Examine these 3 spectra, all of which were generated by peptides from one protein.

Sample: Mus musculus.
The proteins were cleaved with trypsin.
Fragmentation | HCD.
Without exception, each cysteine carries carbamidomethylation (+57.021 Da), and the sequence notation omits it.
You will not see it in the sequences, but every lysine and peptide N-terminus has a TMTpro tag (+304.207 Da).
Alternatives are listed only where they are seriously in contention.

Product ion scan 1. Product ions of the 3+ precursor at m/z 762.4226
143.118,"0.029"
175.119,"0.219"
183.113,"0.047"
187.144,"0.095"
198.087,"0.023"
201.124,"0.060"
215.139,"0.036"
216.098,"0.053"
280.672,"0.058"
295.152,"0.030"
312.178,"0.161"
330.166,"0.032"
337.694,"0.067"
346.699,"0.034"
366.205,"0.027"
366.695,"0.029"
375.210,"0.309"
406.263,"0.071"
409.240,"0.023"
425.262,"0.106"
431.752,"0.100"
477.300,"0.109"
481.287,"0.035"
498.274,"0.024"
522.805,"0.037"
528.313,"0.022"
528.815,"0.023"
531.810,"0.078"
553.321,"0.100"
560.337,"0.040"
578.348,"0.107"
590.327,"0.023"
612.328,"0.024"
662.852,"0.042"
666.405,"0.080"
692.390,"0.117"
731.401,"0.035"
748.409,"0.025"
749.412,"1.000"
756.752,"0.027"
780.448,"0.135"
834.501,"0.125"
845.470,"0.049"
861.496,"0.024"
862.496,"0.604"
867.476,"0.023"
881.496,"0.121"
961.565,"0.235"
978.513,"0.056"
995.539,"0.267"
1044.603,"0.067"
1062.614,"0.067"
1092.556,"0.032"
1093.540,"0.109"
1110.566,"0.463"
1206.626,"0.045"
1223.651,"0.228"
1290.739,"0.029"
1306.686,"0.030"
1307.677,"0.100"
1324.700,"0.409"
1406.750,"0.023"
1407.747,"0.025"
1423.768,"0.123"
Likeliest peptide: TATNGLVTLDNTNLQIHR
Est. probability: 0.99
Fragment ions:
* 175.119 = y1
* 183.113 = int(VT-18)
* 187.144 = int(TL-28)
* 198.087 = int(TN-18)
* 201.124 = int(VT)
* 215.139 = int(TL)
* 216.098 = int(TN)
* 295.152 = y2-17
* 312.178 = y2
* 330.166 = int(TLD)
* 406.263 = b1
* 425.262 = y3
* 477.300 = b2
* 498.274 = y8^2+
* 553.321 = y4
* 560.337 = b3-18
* 578.348 = b3
* 612.328 = y10^2+
* 662.852 = y11^2+
* 666.405 = y5
* 692.390 = b4
* 731.401 = b5-18
* 749.412 = b5
* 756.752 = parent-17^3+
* 780.448 = y6
* 834.501 = a6
* 845.470 = b6-17
* 862.496 = b6
* 881.496 = y7
* 961.565 = b7
* 978.513 = y8-17
* 995.539 = y8
* 1044.603 = b8-18
* 1062.614 = b8
* 1092.556 = y9-18
* 1093.540 = y9-17
* 1110.566 = y9
* 1206.626 = y10-17
* 1223.651 = y10
* 1306.686 = y11-18
* 1307.677 = y11-17
* 1324.700 = y11
* 1406.750 = y12-17
* 1407.747 = y12-17 iso1
* 1423.768 = y12

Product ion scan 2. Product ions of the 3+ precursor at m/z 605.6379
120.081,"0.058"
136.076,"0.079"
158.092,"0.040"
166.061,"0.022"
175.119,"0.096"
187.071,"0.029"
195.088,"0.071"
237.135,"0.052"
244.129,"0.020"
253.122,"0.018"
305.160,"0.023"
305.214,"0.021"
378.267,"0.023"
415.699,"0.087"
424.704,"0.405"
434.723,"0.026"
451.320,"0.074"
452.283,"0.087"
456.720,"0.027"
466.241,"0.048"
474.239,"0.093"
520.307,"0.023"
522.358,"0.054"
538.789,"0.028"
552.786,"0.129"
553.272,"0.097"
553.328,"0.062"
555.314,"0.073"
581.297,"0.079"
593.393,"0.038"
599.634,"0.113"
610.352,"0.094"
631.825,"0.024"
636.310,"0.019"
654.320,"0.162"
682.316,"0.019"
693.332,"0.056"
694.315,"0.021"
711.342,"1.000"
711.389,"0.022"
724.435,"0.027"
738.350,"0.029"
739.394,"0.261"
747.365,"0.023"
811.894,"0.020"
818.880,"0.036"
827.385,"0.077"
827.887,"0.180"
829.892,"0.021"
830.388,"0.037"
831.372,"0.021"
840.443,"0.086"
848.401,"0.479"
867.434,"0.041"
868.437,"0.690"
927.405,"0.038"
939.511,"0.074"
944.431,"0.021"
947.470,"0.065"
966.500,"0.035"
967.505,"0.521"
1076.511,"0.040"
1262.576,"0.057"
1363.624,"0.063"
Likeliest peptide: FTGEEVHGTSGSFR
Est. probability: 0.99
Fragment ions:
* 120.081 = imm. F
* 158.092 = y1-17
* 175.119 = y1
* 187.071 = int(GE)
* 195.088 = int(HG)
* 237.135 = int(VH)
* 305.160 = y2-17
* 305.214 = intact tag
* 415.699 = y8-18^2+
* 424.704 = y8^2+
* 452.283 = b1
* 466.241 = y4
* 474.239 = y9^2+
* 552.786 = b7^2+
* 553.272 = y5
* 553.328 = b2
* 581.297 = b8^2+
* 599.634 = parent-18^3+
* 610.352 = b3
* 631.825 = b9^2+
* 636.310 = y6-18
* 654.320 = y6
* 682.316 = y13^2+
* 693.332 = y7-18
* 694.315 = y7-17
* 711.342 = y7
* 739.394 = b4
* 747.365 = b12^2+
* 811.894 = b13-18^2+
* 830.388 = y8-18
* 831.372 = y8-17
* 840.443 = a5
* 848.401 = y8
* 868.437 = b5
* 939.511 = a6
* 947.470 = y9
* 967.505 = b6
* 1076.511 = y10
* 1262.576 = y12
* 1363.624 = y13

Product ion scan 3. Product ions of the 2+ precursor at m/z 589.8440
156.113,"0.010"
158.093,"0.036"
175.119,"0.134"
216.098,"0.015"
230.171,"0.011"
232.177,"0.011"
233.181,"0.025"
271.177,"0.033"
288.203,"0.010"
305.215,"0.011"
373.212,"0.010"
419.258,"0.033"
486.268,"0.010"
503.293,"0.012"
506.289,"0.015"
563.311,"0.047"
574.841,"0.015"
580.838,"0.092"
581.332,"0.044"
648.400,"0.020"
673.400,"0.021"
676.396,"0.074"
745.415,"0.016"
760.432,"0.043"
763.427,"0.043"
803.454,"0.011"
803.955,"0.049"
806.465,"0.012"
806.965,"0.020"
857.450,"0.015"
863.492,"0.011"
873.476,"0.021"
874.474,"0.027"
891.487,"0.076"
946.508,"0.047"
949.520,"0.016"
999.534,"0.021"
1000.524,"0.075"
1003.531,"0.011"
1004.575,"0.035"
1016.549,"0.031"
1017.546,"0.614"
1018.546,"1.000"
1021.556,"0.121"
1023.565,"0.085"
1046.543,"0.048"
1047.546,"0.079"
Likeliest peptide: NSGLSQLR
Est. probability: 0.99
Fragment ions:
* 158.093 = y1-17
* 175.119 = y1
* 271.177 = y2-17
* 288.203 = y2
* 305.215 = intact tag
* 419.258 = b1
* 486.268 = y4-17
* 503.293 = y4
* 506.289 = b2
* 563.311 = b3
* 580.838 = parent-18^2+
* 581.332 = parent-17^2+
* 648.400 = a4
* 673.400 = y6
* 676.396 = b4
* 745.415 = b5-18
* 760.432 = y7
* 763.427 = b5
* 863.492 = a6
* 873.476 = b6-18
* 891.487 = b6
* 1004.575 = b7

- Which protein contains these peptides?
  HECT domain E3 ubiquitin protein ligase 4 (Hectd4, E9Q2E4).